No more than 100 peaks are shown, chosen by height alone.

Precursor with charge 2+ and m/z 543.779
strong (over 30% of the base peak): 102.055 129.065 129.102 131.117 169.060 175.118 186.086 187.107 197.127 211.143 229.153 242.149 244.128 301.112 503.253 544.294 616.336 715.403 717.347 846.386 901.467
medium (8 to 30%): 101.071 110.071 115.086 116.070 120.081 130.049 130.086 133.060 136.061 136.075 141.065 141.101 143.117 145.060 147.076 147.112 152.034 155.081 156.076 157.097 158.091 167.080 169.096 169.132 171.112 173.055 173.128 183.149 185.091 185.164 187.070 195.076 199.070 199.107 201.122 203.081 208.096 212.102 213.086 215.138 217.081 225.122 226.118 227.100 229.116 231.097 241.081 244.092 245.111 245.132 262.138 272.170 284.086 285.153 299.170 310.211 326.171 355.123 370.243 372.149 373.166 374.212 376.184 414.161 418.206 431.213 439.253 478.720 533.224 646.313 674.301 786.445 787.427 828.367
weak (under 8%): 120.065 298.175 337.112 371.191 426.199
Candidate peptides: {"GQDAVIEQAR": "99%"}
Elemental formula: C44H75N15O17
Theoretical neutral mass: 1085.5465 Da
Bond coverage: 7 of 9
Residues whose order the peaks leave open: G1-Q2, Q8-A9
Marked peaks: imm Q 101.071, imm E 102.055, a_2 158.091, b_2-NH3 169.060, y_1 175.118, b_2 186.086, b_3-NH3 284.086, b_3 301.112, b_4-NH3 355.123, internal IEQ 371.191, b_4 372.149, y_3 374.212, y_4 503.253, y_5 616.336, y_6 715.403, y_7 786.445, y_8 901.467

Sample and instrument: Derived from Saccharomycopsis capsularis. Experimental condition: strain: NRRL Y-17639; genotype: wild type; material: cells; medium: YPD agar; time: vegetative growth, 3 days. enzyme=trypsin. Which instrument? Q Exactive. The software merged each recognised isotope cluster into one peak at charge 1.